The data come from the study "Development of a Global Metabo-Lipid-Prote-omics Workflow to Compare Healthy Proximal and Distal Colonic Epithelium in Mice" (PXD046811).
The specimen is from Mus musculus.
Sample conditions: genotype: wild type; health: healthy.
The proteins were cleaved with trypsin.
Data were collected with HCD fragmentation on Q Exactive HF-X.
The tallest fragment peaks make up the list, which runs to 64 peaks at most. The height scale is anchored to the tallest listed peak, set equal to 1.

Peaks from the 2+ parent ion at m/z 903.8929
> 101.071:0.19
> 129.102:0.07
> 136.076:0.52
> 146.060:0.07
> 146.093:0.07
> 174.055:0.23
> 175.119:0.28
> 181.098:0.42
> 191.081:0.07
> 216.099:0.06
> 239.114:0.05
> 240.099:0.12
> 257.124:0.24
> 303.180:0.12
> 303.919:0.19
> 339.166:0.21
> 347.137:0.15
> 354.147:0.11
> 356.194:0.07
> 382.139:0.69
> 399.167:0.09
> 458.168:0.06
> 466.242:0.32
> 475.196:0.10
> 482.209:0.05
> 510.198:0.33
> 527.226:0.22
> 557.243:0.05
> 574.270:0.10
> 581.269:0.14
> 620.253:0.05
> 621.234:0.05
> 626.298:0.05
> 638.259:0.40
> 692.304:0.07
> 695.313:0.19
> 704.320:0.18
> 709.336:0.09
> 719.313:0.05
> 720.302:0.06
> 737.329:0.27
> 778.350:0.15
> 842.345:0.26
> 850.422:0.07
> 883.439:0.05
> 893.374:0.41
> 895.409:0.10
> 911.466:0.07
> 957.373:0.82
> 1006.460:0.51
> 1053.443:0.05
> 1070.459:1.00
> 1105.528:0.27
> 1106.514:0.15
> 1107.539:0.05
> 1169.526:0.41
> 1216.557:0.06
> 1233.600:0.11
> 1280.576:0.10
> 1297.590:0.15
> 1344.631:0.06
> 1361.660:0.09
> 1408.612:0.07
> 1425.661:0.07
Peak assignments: 175.119 [y1 +R] | 303.180 [y2 +Q] | 466.242 [y3 +Y] | 581.269 [y4 +D] | 695.313 [y5 +N] | 842.345 [y6 +M[Oxidation]] | 957.373 [y7 +D] | 1070.459 [y8 +I] | 1169.526 [y9 +V] | 1297.590 [y10 +Q] | 1425.661 [y11 +Q] | 382.139 [b2 +YW[Dioxidation]] | 510.198 [b3 +Q] | 638.259 [b4 +Q] | 737.329 [b5 +V] | 850.422 [b6 +I] | 778.350 [y6-CH4SO] | 893.374 [y7-CH4SO] | 1006.460 [y8-CH4SO] | 1053.443 [y8-NH3] | 527.226 [y8-NH3(2+)] | 1105.528 [y9-CH4SO] | 1280.576 [y10-NH3] | 1408.612 [y11-NH3] | 704.320 [y11-H2O(2+)] | 620.253 [b4-H2O] | 621.234 [b4-NH3] | 719.313 [b5-H2O] | 720.302 [b5-NH3] | 354.147 [a2] | 482.209 [a3] | 709.336 [a5] | 257.124 [QQ internal] | 347.137 [W[Dioxidation]Q internal] | 356.194 [QQV internal] | 475.196 [W[Dioxidation]QQ internal] | 101.071 [imm. Q] | 136.076 [imm. Y]
Matches:
1) YW[Dioxidation]QQVIDM[Oxidation]NDYQR (0.90)
Precursor error: +1.9 ppm; Explained intensity: 77%; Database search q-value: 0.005; Source protein: UDP-glucose 6-dehydrogenase (Ugdh, O70475); Location: 299-311; Taxon: Mus musculus; Order taken from the database: Y1-W2